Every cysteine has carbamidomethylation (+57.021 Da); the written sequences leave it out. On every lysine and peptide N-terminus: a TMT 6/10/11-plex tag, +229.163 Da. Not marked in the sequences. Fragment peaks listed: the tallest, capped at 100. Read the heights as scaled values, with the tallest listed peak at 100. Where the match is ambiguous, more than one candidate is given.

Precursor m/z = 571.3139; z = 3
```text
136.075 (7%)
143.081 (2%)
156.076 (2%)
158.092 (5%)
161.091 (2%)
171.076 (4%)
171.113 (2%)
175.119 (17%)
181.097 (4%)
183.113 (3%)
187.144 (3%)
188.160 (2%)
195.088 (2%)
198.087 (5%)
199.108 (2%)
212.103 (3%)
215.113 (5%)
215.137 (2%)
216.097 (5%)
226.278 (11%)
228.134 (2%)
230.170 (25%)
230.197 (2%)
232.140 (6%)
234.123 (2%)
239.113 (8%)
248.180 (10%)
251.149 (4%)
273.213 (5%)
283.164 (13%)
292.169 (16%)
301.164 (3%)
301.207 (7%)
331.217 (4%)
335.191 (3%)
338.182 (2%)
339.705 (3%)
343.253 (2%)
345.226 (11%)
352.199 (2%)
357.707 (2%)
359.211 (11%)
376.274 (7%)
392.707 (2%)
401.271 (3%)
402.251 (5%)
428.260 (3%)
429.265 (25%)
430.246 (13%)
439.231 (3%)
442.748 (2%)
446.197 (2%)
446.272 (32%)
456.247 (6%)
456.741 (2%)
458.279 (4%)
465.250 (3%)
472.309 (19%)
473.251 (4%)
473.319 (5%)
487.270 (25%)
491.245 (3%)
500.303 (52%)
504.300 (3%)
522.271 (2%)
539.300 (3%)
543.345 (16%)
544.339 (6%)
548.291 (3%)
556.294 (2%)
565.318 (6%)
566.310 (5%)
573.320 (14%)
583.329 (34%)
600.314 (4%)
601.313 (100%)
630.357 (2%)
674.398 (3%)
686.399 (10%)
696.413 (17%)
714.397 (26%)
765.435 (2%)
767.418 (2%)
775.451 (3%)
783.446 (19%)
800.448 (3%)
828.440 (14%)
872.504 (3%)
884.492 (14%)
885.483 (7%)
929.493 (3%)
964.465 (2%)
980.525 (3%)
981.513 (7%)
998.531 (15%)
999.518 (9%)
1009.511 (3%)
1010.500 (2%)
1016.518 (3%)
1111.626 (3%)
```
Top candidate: EAGNINTSLHTLGR
Probability correct: 99%
Modifications: only the fixed ones | Elemental formula: C69[13C]4H123N22[15N]O24 | Theoretical neutral mass: 1710.9216 Da | Mass error: -1.0 ppm | Matched intensity: 63% | Cleavages seen: 13 of 13 | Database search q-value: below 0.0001 | Protein match: Kinesin-like protein KIF20A (KIF20A, O95235) | Order not fixed by the main ion series: none
Peak identities: 158.092 is y1-NH3; 171.113 is internal LG; 175.119 is y1; 187.144 is internal TL-CO; 198.087 is internal NT-H2O; 215.113 is y2-NH3; 215.137 is internal TL; 216.097 is internal NT; 228.134 is internal NI; 230.170 is tag ion; 232.140 is y2; 239.113 is internal HT; 251.149 is internal LH; 283.164 is y5-H2O++; 292.169 is y5++; 331.217 is a1; 338.182 is internal SLH; 339.705 is y6-H2O++; 345.226 is y3; 352.199 is internal LHT; 359.211 is b1; 402.251 is a2; 428.260 is y4-H2O; 430.246 is b2; 439.231 is internal TSLH; 442.748 is y8++; 446.272 is y4; 487.270 is b3; 573.320 is a4; 583.329 is y5; 601.313 is b4; 686.399 is a5; 696.413 is y6; 714.397 is b5; 765.435 is y7-H2O; 783.446 is y7; 800.448 is a6; 828.440 is b6; 884.492 is y8; 929.493 is b7; 980.525 is y9-H2O; 981.513 is y9-NH3; 998.531 is y9; 1016.518 is b8; 1111.626 is y10

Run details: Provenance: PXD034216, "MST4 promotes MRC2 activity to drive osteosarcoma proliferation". The specimen is from Homo sapiens. Experimental condition: strain: SaOS-2; material: osteosarcoma cells; tmt mix: MST4 overexpression and empty vector control, three replicates each. Proteins were proteolysed with trypsin. The fragmentation method was HCD, and the measurements were made on Orbitrap Fusion.